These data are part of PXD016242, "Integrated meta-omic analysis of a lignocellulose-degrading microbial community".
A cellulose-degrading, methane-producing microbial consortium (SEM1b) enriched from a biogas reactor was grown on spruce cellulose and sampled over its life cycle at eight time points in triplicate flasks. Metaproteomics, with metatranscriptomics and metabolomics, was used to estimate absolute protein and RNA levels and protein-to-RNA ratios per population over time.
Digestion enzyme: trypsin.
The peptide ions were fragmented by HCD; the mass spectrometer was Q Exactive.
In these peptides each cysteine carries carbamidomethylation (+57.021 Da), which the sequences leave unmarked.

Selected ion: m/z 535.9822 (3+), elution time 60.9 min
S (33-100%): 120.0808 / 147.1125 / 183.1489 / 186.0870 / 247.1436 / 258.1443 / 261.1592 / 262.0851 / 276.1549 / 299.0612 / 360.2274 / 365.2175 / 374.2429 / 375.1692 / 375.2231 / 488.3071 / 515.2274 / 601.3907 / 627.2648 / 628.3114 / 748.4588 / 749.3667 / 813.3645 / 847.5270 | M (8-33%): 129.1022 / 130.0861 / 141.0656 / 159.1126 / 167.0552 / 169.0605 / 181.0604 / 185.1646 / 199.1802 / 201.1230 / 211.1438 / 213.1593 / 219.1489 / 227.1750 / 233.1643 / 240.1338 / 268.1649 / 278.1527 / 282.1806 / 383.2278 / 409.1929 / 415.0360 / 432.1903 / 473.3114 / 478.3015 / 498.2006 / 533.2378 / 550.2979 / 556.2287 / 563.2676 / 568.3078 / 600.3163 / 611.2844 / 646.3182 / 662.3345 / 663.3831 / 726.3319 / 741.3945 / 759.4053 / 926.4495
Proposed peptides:
- NM[+15.9949]LGTIIVFLLVEK, probability 0.99
Modifications: oxidation on M2
Theoretical neutral mass: 1604.9212 Da
Precursor mass error: +2.3 ppm
Explained intensity: 61%
Backbone bonds with an ion: 12 of 13
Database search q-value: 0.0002
Measured neutral mass: 1604.925 Da
Ions assigned: 748.4588 (y6) | 120.0808 (immonium F) | 262.0851 (b2) | 375.2231 (y3) | 488.3071 (y4) | 601.3907 (y5) | 628.3114 (b6-18) | 847.5270 (y7) | 515.2274 (b5-18) | 261.1592 (int. FL) | 276.1549 (y2) | 258.1443 (y2-18) | 374.2429 (int. FLL) | 360.2274 (int. IVF) | 147.1125 (y1) | 247.1436 (int. VF) | 375.1692 (b3) | 233.1643 (int. FL-28) | 185.1646 (int. IV-28) | 473.3114 (int. IIVF) | 219.1489 (int. VF-28) | 227.1750 (int. II) | 129.1022 (y1-18) | 533.2378 (b5) | 213.1593 (int. IV) | 646.3182 (b6) | 432.1903 (b4) | 130.0861 (y1-17) | 199.1802 (int. II-28) | 741.3945 (b7-18) | 759.4053 (b7)
Further peaks fit a co-eluting peptide: ANPIATILSVAM[+15.9949]MMK [z=3] - 186.0870 (b2) | 278.1527 (y2) | 409.1929 (y3) | 556.2287 (y4) | 568.3078 (b6) | 627.2648 (y5) | 726.3319 (y6) | 813.3645 (y7) | 926.4495 (y8)